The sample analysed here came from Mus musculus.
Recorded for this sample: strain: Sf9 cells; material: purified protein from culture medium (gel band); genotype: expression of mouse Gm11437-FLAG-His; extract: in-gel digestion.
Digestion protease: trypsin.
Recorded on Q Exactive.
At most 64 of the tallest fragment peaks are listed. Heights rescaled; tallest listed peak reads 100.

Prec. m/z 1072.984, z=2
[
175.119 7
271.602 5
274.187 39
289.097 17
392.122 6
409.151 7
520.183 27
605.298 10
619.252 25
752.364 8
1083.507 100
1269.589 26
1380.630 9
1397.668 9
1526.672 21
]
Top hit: (+57.02)-SSC(+57.02)QVEQWPSFFSEDVR
Conf.: more likely than not, 75%
Alternatives: n/a
Precursor neutral mass: 2143.953 Da
Explained peaks: y9 = 1083.507 | y2 = 274.187 | b4 = 520.183 | y10 = 1269.589 | b5 = 619.252 | y12 = 1526.672 | int C(+57.02)Q = 289.097 | y5 = 605.298 | y11-NH3 = 1380.630 | y11 = 1397.668 | y6 = 752.364 | y1 = 175.119 | b3 = 392.122